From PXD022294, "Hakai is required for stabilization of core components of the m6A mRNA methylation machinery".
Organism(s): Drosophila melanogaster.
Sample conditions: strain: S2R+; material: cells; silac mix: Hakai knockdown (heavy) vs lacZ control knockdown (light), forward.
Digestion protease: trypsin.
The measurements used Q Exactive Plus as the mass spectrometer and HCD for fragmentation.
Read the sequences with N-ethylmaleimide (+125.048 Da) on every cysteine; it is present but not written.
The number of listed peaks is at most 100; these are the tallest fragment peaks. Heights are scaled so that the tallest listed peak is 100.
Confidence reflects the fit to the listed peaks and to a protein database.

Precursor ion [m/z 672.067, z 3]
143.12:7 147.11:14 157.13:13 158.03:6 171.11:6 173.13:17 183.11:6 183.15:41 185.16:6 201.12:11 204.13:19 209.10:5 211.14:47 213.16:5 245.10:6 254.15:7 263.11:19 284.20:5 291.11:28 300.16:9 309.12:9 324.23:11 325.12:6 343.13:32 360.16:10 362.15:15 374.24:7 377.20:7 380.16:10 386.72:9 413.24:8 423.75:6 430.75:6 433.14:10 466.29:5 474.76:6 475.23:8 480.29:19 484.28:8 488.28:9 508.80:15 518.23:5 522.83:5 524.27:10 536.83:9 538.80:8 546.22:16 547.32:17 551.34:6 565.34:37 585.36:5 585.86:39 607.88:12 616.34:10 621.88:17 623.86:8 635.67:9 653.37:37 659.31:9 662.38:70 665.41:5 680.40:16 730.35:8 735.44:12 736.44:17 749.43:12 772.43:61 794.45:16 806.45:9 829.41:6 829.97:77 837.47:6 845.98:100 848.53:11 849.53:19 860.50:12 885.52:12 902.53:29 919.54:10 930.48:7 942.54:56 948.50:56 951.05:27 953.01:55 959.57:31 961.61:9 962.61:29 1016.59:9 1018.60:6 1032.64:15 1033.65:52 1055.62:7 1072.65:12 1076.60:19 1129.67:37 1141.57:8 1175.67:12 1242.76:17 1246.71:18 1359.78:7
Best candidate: LPIPRPGEVLGLVGQNGIGK (near certain, 99%)
Calculated mass: 2013.1735 Da; Share of listed intensity explained: 39%; Bonds covered: 13 of 19; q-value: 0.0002; Observed mass: 2013.179 Da; Stretches of unproven order: P4-E8, V13-G14, G17-I18
Peak identities: 147.11 y1 +K, 204.13 y2 +G, 374.24 y4 +GI, 488.28 y5 +N, 616.34 y6 +Q, 772.43 y8 +VG, 386.72 y8^2, 885.52 y9 +L, 942.54 y10 +G, 1055.62 y11 +L, 845.98 y17^2, 902.53 y18^2 +I, 951.05 y19^2 +P, 211.14 b2 +LP, 324.23 b3 +I, 860.50 b8, 430.75 b8^2, 959.57 b9 +V, 480.29 b9^2, 1072.65 b10 +L, 536.83 b10^2, 1129.67 b11 +G, 565.34 b11^2, 1242.76 b12 +L, 621.88 b12^2, 837.47 y17-NH3^2, 183.15 a2, 143.12 LG-CO internal, 171.11 LG internal, 185.16 VL-CO internal, 213.16 VL internal, 284.20 LGL internal